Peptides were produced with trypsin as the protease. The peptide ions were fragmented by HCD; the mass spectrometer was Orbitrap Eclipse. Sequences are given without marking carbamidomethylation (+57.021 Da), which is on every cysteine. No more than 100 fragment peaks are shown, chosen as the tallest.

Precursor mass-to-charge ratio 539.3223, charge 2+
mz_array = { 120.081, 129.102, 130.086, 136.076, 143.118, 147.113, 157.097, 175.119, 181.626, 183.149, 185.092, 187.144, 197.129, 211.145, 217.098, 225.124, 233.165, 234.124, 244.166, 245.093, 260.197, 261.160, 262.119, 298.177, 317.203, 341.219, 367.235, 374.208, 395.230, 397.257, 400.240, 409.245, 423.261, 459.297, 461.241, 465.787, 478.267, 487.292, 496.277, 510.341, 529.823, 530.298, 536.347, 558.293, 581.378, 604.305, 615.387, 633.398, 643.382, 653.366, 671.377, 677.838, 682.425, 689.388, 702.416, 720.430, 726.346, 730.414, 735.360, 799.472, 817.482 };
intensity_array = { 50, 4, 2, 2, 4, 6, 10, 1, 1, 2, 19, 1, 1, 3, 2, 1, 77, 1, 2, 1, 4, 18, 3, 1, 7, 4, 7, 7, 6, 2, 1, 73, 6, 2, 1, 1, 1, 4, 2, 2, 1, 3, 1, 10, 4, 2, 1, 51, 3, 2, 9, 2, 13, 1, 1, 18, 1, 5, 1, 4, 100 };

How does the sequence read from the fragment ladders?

Since the precursor at m/z 539.3223 has charge 2+, its neutral mass is 1076.630 Da.

With water plus a proton (19.018) as the starting point, the y ladder from the C-terminus reads:
y1 147.113: +128.095 = K
y2 260.197: +113.084 = L/I
y3 423.261: +163.064 = Y
y4 536.347: +113.086 = L/I
y5 633.398: +97.051 = P
y6 720.430: +87.032 = S
y7 817.482: +97.052 = P
The last y ion falls 260.16 short of MH+, which corresponds to possibly F + L/I

These singly charged ions give only part of the sequence: {260.16}PSPLYLK. Each L may be isoleucine.

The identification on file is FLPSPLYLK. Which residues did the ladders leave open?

FL weighs 260.152, for the gap of 260.16.
Total: 1076.627 Da calculated, 1076.630 Da from the precursor.

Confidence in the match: confident
Annotation: 817.48 (y7); 233.17 (a2); 409.25 (y7^2); 633.40 (y5); 120.08 (imm. F); 185.09 (internal PS); 261.16 (b2); 720.43 (y6); 157.10 (internal PS-CO); 558.29 (internal PSPLY); 671.38 (internal PSPLYL); 317.20 (y5^2); 374.21 (internal PLY); 147.11 (y1); 423.26 (y3); 395.23 (internal LPSP); 129.10 (y1-H2O); 799.47 (y7-H2O); 487.29 (internal PLYL); 260.20 (y2); 211.15 (internal LP); 130.09 (y1-NH3); 136.08 (imm. Y); 183.15 (internal LP-CO); 461.24 (internal SPLY); 702.42 (y6-H2O); 465.79 (y8^2); 400.24 (y7-H2O^2); 298.18 (internal LPS); 536.35 (y4)